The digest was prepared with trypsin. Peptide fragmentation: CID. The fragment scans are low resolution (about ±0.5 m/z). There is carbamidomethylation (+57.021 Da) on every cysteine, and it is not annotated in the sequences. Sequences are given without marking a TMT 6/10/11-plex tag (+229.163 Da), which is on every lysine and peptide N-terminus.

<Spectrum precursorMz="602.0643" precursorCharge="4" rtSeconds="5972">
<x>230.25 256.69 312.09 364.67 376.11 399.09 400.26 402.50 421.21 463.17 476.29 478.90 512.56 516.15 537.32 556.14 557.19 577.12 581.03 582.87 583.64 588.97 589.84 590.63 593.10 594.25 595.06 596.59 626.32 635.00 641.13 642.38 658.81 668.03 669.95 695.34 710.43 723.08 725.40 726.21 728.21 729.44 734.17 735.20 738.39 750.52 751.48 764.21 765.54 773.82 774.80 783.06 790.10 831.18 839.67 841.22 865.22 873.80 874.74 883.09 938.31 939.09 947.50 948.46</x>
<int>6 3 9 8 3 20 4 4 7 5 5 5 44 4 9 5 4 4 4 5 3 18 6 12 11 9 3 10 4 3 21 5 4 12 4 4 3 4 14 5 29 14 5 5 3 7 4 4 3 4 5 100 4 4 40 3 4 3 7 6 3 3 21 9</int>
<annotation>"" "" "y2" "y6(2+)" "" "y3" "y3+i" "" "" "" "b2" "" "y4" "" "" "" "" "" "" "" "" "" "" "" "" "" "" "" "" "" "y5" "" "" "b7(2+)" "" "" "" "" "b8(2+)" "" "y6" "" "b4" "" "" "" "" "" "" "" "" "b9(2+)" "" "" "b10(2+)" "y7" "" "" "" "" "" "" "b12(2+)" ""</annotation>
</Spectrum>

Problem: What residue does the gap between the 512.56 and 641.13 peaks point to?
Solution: The residue mass of glutamate (E) is 129.04, which matches the gap of 128.57.

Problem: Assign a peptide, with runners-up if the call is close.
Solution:
1) VFEENKEDDLSELSHR | 99%

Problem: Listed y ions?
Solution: y2, y3, y4, y5, y6 and y7.